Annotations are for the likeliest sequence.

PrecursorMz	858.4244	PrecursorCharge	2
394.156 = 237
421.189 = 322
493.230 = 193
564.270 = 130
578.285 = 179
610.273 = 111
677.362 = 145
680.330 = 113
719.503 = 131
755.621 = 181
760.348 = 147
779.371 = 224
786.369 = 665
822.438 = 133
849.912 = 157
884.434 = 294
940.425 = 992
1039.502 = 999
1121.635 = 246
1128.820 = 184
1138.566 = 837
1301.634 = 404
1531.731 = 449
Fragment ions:
y4: 421.19
y8: 940.43
y9 +V: 1039.50
y10 +V: 1138.57
y11 +Y: 1301.63
y13 +TE: 1531.73
b5: 578.29
b6 +V: 677.36
y7-NH3: 760.35
p-NH3++: 849.91
int. TEYV: 493.23
Ranked matches:
* AITEYVVYQVEHGAH 0.90
PTMs: none | Mass error: +1.6 ppm | Explained intensity: 65% | Backbone bonds with an ion: 6 of 14 | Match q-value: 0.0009 | Observed mass: 1714.834 Da | Residues whose order the peaks leave open: A1-I2, T3-E4, Y8-E11, H12-H15

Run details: Origin (species): Arabidopsis thaliana. The digesting enzyme was trypsin. MS/MS acquired on Q Exactive.